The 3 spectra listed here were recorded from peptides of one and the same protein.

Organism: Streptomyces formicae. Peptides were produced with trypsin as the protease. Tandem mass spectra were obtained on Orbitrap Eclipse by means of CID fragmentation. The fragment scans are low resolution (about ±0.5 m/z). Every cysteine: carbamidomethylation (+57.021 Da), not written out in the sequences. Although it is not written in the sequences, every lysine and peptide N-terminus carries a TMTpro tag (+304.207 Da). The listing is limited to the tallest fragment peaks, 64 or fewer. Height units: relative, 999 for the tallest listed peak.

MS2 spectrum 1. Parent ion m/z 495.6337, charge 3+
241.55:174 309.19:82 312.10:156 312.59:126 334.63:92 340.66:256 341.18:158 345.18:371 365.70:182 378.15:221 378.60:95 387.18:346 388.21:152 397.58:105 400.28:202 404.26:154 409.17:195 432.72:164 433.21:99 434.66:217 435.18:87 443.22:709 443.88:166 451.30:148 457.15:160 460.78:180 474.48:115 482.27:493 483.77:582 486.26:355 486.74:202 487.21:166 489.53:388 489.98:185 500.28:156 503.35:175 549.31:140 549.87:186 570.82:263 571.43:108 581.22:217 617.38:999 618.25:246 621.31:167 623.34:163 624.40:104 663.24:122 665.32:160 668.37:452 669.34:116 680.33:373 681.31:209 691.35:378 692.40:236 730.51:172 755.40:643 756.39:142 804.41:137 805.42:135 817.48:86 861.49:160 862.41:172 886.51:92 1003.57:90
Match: VVNISSVHGLR (confidence 99%)
Ion assignments: 345.18 -> y3, 482.27 -> y4, 668.37 -> y6, 334.63 -> y6²⁺, 755.40 -> y7, 378.15 -> y7²⁺, 434.66 -> y8²⁺, 404.26 -> b1, 503.35 -> b2, 617.38 -> b3, 730.51 -> b4, 817.48 -> b5, 409.17 -> b5²⁺, 1003.57 -> b7, 570.82 -> b8²⁺, 886.51 -> b6-H2O, 443.88 -> b6-H2O²⁺, 489.53 -> parent-H2O³⁺, 618.25 -> b3+i, 669.34 -> y6+i, 756.39 -> y7+i

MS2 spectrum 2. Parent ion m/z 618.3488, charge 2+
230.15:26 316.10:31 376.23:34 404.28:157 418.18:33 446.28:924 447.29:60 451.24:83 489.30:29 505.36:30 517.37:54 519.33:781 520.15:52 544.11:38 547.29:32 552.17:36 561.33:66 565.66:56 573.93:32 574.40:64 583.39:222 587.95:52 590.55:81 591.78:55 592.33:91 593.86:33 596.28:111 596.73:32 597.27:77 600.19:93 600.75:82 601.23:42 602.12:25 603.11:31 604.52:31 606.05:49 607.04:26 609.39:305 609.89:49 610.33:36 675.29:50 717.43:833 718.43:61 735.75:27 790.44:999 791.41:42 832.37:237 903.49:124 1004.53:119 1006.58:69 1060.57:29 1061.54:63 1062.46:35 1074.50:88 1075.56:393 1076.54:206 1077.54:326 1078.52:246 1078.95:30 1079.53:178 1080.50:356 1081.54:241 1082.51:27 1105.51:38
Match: VDGVDLTGR (confidence 99%)
Ion assignments: 446.28 -> y4, 561.33 -> y5, 717.43 -> y7, 832.37 -> y8, 404.28 -> b1, 519.33 -> b2, 675.29 -> b4, 790.44 -> b5, 903.49 -> b6, 1004.53 -> b7, 1061.54 -> b8, 316.10 -> y3-NH3, 376.23 -> a1, 609.39 -> parent-H2O²⁺, 447.29 -> y4+i, 520.15 -> b2+i, 718.43 -> y7+i, 791.41 -> b5+i, 1062.46 -> b8+i

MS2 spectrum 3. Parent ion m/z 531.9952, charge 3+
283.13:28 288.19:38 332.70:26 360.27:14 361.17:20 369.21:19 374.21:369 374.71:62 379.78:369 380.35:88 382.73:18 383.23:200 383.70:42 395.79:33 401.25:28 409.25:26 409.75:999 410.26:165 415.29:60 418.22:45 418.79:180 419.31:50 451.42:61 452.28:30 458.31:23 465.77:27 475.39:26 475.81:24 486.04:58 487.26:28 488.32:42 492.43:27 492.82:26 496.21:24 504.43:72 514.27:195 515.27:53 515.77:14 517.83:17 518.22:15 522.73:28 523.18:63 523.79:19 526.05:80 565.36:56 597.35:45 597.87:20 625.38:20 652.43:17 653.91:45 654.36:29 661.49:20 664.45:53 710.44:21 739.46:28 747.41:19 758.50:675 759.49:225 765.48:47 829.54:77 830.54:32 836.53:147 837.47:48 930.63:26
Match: LM(+15.99)VTAPFLLLR (confidence 99%)
Ion assignments: 288.19 -> y2, 401.25 -> y3, 514.27 -> y4, 661.49 -> y5, 758.50 -> y6, 379.78 -> y6²⁺, 829.54 -> y7, 415.29 -> y7²⁺, 930.63 -> y8, 565.36 -> b2, 664.45 -> b3, 765.48 -> b4, 836.53 -> b5, 418.79 -> b5²⁺, 597.35 -> b8²⁺, 653.91 -> b9²⁺, 710.44 -> b10²⁺, 409.75 -> b5-H2O²⁺, 383.23 -> y3-H2O or b4²⁺, 759.49 -> y6+i, 830.54 -> y7+i, 837.47 -> b5+i

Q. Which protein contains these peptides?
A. D-beta-hydroxybutyrate dehydrogenase (KY5_6970, A0A291QK91).

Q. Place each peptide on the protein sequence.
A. VDGVDLTGR (26-34), LMVTAPFLLLR (128-138), VVNISSVHGLR (152-162).

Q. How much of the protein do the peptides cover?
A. 11%, that is 31 of 275 residues.